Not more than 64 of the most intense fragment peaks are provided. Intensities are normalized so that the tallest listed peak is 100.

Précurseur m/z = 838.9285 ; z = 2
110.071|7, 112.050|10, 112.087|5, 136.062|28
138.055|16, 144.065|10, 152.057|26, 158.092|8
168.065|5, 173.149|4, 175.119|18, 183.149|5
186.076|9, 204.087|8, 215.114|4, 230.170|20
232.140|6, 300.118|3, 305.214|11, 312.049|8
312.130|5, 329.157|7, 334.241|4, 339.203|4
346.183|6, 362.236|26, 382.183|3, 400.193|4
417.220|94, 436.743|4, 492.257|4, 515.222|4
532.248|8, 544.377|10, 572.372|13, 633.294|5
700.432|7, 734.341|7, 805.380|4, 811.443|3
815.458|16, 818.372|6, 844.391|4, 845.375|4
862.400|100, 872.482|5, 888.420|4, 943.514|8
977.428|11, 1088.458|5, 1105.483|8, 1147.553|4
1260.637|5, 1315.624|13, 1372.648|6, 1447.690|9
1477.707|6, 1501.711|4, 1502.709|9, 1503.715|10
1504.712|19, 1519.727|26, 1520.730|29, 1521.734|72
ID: [TMTpro]-GPLQDGATTDANGR, near certain
Monoisotopic mass: 1675.8450 Da
Intensity explained: 53%
Bonds covered: 12 of 13
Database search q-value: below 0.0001
Measured neutral mass: 1675.842 Da
Order not shown by the fragments: P2-L3
Labelled peaks: 175.119 = y1, 232.140 = y2, 346.183 = y3, 417.220 = y4, 532.248 = y5, 633.294 = y6, 734.341 = y7, 805.380 = y8, 862.400 = y9, 977.428 = y10, 1105.483 = y11, 1315.624 = y13, 362.236 = b1, 572.372 = b3, 700.432 = b4, 815.458 = b5, 872.482 = b6, 943.514 = b7, 1260.637 = b10, 158.092 = y1-NH3, 215.114 = y2-NH3, 329.157 = y3-NH3, 400.193 = y4-NH3, 515.222 = y5-NH3, 844.391 = y9-H2O, 845.375 = y9-NH3, 1088.458 = y11-NH3, 334.241 = a1, 544.377 = a3, 339.203 = int PLQ, 112.087 = imm(R-NH3), 305.214 = cleaved tag

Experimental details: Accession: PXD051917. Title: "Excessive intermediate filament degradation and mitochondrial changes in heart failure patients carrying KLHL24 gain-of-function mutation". The sample was taken from Homo sapiens. Cleavage enzyme: trypsin. Instrument: Orbitrap Exploris 480; fragmentation: HCD.